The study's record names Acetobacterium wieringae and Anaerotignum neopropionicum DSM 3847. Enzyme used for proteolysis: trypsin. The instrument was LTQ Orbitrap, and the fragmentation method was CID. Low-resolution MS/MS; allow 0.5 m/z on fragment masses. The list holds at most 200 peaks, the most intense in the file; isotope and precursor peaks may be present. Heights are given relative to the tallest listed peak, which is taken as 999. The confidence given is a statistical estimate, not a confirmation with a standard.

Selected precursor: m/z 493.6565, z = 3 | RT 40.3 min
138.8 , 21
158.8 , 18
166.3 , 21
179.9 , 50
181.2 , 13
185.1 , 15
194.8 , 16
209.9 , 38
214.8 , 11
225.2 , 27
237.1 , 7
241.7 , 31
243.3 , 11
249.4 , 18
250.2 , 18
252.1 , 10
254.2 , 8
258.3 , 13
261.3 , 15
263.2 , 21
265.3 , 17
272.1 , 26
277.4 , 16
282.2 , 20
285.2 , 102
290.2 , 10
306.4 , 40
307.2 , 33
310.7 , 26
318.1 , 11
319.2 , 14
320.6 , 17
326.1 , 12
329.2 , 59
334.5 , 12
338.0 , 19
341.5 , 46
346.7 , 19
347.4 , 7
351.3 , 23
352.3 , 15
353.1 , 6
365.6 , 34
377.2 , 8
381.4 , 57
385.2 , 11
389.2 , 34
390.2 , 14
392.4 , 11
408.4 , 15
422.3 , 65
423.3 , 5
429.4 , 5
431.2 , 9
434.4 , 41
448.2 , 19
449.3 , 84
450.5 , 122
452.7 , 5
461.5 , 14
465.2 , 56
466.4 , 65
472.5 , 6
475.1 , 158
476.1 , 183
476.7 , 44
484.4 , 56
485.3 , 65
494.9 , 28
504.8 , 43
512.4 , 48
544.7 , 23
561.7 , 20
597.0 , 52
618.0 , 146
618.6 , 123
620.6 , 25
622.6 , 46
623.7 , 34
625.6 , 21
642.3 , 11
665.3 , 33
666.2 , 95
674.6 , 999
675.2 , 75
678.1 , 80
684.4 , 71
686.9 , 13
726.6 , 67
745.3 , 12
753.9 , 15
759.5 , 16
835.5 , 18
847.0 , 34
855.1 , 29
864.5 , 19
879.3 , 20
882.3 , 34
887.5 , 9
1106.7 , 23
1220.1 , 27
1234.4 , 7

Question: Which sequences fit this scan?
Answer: {"LKELIEKPGLLLL": 0.99}

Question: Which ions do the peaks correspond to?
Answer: 625.6 y6, 484.4 b4, 726.6 b6, 476.1 b8++, 504.8 b9++, 618.0 b11++, 674.6 b12++, 225.2 b2-NH3, 466.4 b4-H2O

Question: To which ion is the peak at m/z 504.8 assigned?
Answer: The ion b9++ gives the peak at m/z 504.8; it corresponds to the first 9 residues (LKELIEKPG), charge 2+.

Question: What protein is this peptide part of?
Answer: Dihydrolipoamide acetyltransferase component of pyruvate dehydrogenase complex (LNN31_03925, A0ABY6HGC1, Acetobacterium wieringae), residues 426 to 438 (other genes whose proteins hold it: 2).